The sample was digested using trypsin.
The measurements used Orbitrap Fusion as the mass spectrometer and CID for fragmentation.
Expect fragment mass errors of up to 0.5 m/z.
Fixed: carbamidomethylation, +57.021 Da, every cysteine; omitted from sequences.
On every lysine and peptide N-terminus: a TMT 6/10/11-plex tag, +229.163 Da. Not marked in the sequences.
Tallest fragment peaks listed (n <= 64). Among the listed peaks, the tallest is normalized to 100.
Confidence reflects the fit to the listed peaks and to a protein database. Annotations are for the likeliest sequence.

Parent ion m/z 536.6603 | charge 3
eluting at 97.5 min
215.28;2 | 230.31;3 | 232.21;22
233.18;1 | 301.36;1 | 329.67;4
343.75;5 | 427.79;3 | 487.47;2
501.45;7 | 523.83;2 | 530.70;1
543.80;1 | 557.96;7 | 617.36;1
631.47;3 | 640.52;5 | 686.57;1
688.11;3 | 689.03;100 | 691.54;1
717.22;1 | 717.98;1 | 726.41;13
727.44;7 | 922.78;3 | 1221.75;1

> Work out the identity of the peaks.
y2+ (232.21); b1+ (329.67); b5++ (501.45); b6++ (557.96); y9++ (640.52); b8++ (689.03); y8+ (922.78)

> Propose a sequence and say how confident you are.
VKPAFIFDGR
Confidence: very strong
Could also be: nothing close

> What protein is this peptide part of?
UDP-glucose 6-dehydrogenase (PAPYR_48, A0ABQ8UUQ9), residues 829 to 838; the same sequence is also encoded elsewhere (other genes: 1).

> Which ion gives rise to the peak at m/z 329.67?
m/z 329.67: b1+, the first residue (V), charge 1+.

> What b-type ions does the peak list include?
b1, b5, b6 and b8.